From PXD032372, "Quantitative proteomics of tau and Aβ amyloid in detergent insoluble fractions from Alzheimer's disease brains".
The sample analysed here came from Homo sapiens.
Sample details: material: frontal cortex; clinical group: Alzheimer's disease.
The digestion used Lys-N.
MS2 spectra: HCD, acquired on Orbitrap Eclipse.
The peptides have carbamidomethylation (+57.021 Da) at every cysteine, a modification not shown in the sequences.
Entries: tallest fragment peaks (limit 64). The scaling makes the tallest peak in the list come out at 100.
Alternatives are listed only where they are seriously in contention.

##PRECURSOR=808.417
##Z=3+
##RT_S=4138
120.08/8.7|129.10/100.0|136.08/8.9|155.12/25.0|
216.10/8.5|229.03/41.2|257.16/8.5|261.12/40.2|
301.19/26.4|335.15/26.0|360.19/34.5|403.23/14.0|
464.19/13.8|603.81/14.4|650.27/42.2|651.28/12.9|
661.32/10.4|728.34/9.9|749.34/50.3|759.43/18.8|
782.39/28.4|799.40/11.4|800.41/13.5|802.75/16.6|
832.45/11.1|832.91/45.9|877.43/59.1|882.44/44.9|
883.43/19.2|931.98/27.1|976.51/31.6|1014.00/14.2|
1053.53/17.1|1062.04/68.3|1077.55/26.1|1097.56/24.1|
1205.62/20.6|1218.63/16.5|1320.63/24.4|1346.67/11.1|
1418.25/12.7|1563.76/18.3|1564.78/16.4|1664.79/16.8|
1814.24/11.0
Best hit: KTAPYVVTGSVDQTVKVWECR
Confidence: confident
Chemical formula: C107H171N29O33S; Calculated mass: 2422.2315 Da; Share of listed intensity explained: 68%; Cleavages seen: 15 of 20; Precursor neutral mass: 2422.229 Da; Stretches of unproven order: K1-T2, P4-Y5, G9-V11, C20-R21
Ion assignments:
y18++ 1062.04
y6+ 877.43
y5+ 749.34
y14++ 832.91
y15++ 882.44
y4+ 650.27
PY internal 261.12
PYV internal 360.19
y7+ 976.51
y13++ 782.39
y16++ 931.98
b3+ 301.19
y8+ 1077.55
y2+ 335.15
y10+ 1320.63
y19++ 1097.56
y9+ 1205.62
b7+ 759.43
y13+ 1563.76
y18-NH3++ 1053.53
y14+ 1664.79
prec-NH3+++ 802.75
b12+ 1218.63
y3+ 464.19
b13+ 1346.67
immonium Y 136.08